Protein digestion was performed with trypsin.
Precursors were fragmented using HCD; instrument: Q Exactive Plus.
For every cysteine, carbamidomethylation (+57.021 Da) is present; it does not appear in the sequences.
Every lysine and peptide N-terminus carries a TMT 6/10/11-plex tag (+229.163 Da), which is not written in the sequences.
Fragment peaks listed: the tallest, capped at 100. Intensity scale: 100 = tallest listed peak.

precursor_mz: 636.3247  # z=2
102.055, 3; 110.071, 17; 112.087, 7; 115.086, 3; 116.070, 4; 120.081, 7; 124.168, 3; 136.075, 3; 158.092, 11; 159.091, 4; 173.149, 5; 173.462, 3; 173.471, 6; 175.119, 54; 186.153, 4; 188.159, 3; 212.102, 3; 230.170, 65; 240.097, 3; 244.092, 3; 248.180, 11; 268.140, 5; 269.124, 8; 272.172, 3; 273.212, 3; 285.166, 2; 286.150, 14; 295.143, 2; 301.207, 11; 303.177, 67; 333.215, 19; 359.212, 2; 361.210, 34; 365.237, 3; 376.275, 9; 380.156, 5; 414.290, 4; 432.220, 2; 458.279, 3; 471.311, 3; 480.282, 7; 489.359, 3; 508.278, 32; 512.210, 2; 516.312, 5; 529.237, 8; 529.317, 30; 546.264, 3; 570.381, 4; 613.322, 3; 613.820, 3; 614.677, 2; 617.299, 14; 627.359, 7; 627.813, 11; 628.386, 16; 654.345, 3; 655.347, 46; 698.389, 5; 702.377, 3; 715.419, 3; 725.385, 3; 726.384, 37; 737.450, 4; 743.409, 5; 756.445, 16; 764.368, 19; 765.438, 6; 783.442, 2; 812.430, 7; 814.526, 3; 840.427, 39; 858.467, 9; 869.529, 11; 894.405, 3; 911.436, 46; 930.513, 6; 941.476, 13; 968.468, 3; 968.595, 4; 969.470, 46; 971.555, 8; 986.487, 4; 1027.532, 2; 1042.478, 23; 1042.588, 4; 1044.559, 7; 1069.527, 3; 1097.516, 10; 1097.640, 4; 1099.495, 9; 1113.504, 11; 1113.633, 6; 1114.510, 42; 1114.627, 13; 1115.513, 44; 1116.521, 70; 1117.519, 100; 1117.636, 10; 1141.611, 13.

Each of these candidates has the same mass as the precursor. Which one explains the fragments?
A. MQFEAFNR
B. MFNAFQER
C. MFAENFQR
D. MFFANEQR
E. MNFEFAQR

D. Totals of matched b and y ions: 4 for A, 9 for B, 8 for C, 13 for D and 6 for E.

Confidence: 99%
Fragment annotation:
- 175.119: y1
- 303.177: y2
- 432.220: y3
- 546.264: y4
- 617.299: y5
- 764.368: y6
- 911.436: y7
- 361.210: b1
- 508.278: b2
- 655.347: b3
- 726.384: b4
- 840.427: b5
- 969.470: b6
- 158.092: y1-NH3
- 285.166: y2-H2O
- 286.150: y2-NH3
- 529.237: y4-NH3
- 894.405: y7-NH3
- 333.215: a1
- 480.282: a2
- 698.389: a4
- 812.430: a5
- 941.476: a6
- 627.813: precursor-NH3++
- 244.092: internal NE
- 295.143: internal FF
- 102.055: Imm-E
- 112.087: Imm-R-NH3
- 120.081: Imm-F
- 230.170: intact tag